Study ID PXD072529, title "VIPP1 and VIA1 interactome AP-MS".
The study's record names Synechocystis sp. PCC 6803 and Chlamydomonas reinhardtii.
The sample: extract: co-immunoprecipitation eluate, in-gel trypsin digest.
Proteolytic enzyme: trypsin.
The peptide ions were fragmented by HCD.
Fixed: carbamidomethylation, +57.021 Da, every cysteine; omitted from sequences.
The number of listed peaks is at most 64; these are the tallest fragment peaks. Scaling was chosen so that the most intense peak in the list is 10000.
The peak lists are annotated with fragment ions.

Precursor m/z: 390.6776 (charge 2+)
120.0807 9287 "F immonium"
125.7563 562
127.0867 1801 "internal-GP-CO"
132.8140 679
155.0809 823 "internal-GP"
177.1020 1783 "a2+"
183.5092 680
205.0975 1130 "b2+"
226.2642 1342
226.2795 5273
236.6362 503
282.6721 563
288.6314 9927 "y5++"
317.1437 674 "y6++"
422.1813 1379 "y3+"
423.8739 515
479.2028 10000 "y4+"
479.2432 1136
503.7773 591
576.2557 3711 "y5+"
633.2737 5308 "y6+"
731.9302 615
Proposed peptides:
* FGPGSCR - 0.99
Mods: only the fixed ones; Formula: C32H49N11O10S; Theoretical neutral mass: 779.3385 Da; Precursor error: +2.8 ppm; Cleavages seen: 4 of 6; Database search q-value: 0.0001; Residues whose order the peaks leave open: S5-R7